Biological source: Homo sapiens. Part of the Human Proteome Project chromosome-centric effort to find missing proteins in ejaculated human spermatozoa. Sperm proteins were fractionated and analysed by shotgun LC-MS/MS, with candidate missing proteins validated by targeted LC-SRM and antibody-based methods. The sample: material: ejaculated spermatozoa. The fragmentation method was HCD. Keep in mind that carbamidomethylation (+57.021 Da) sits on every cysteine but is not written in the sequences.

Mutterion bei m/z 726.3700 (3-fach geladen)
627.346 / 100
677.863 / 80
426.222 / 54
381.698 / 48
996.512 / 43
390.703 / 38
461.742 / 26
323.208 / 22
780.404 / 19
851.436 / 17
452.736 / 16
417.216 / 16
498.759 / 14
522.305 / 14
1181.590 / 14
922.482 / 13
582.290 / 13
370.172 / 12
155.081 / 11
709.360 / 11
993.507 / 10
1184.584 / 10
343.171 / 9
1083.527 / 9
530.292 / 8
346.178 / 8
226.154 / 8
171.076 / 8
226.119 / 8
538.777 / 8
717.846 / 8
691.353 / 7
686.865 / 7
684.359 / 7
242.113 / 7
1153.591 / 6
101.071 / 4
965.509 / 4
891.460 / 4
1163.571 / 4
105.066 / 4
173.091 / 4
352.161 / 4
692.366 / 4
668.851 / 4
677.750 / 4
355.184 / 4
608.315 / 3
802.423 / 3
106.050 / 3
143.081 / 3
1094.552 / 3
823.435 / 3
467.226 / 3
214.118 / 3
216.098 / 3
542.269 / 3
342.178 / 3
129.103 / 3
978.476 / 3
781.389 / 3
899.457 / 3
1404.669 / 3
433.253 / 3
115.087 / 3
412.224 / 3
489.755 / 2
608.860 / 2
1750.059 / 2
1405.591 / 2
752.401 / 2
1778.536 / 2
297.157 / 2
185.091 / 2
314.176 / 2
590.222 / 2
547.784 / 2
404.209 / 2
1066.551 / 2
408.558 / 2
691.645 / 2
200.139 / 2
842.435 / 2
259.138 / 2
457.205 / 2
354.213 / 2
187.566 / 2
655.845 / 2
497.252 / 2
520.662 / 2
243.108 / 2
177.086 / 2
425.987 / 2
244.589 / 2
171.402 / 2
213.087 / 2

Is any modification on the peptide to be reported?
No reportable modification.

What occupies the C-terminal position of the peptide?
S, that is, serine.

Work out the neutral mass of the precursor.
The m/z less the proton mass (1.00728), all multiplied by 3, is 2176.088 Da.

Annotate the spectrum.
y1: 106.050
y2: 177.086
y5: 530.292
y6: 627.346
y6^2+: 314.176
y8: 842.435
y9: 899.457
y10: 996.512
y10^2+: 498.759
y11: 1083.527
y11^2+: 542.269
y12: 1184.584
b3: 343.171
b6: 608.315
b7: 709.360
b7^2+: 355.184
b8: 780.404
b8^2+: 390.703
b9: 851.436
b9^2+: 426.222
b10: 922.482
b10^2+: 461.742
b11: 993.507
b11^2+: 497.252
b12: 1094.552
b12^2+: 547.784
b13: 1181.590
y10-18^2+: 489.755
b7-18: 691.353
b7-18^2+: 346.178
b8-18^2+: 381.698
b9-18^2+: 417.216
b10-18^2+: 452.736
b12-18^2+: 538.777
b13-18: 1163.571
b13-18^2+: 582.290
b16-18: 1404.669
a8: 752.401
a9: 823.435
a11: 965.509
a13: 1153.591
internal AA-28: 115.087
internal AA: 143.081
internal PG: 155.081
internal AT: 173.091
internal SP: 185.091
internal DP: 213.087
internal AAA: 214.118
internal SQ: 216.098
internal QP: 226.119
internal PK: 226.154
internal SPG: 242.113
internal PPK: 323.208
internal PKQ: 354.213
internal PGSQ: 370.172
internal PGSQP: 467.226
internal PPKQA: 522.305
imm Q: 101.071

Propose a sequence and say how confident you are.
ARDPPATAAAATSPGSQPPKQAS (prob. 0.99)

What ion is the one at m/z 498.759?
At m/z 498.759 the ion is y10^2+, which denotes the last 10 residues (PGSQPPKQAS), charge 2+.

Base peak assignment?
The m/z 627.346 peak is y6, meaning the last 6 residues (PPKQAS), charge 1+.

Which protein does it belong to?
Mitochondrial pyruvate carrier 1-like protein (MPC1L, P0DKB6), residues 114 to 136.

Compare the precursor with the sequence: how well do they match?
We calculate m/z 726.3697, so the error is +0.4 ppm.